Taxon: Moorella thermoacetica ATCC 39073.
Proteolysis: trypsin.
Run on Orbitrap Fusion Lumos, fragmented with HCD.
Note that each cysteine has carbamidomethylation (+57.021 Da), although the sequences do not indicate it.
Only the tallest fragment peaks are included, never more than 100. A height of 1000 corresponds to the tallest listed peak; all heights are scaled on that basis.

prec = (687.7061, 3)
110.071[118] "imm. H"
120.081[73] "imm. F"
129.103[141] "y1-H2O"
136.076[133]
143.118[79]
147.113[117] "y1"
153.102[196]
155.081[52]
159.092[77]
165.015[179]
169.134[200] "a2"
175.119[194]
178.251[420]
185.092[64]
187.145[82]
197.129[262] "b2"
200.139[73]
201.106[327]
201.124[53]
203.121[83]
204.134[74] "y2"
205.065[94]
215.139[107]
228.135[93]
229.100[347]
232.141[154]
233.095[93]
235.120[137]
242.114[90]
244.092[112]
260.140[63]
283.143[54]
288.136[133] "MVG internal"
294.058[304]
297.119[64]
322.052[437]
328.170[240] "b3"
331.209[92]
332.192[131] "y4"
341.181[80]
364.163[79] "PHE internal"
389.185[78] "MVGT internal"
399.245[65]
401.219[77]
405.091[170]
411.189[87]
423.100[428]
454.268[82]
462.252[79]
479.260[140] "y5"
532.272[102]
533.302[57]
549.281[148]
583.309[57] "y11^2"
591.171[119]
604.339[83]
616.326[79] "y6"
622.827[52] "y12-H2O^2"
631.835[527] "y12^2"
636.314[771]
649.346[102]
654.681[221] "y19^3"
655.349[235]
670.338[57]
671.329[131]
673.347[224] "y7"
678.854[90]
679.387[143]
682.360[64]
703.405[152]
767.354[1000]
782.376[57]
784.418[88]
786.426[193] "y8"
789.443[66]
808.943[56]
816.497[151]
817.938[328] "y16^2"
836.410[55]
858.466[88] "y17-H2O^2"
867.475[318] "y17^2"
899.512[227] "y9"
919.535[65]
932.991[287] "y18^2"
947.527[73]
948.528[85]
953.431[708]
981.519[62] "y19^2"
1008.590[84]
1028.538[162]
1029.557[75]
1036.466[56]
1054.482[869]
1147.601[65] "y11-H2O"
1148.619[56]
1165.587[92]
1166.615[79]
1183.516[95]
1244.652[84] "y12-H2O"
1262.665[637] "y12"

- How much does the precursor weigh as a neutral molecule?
  (m/z − 1.00728) × 3 = 2060.096 Da.

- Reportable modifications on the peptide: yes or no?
  No, none.

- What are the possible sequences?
  VPMVGTTIPHEIIGHFGAGK
Assignment confidence: 99%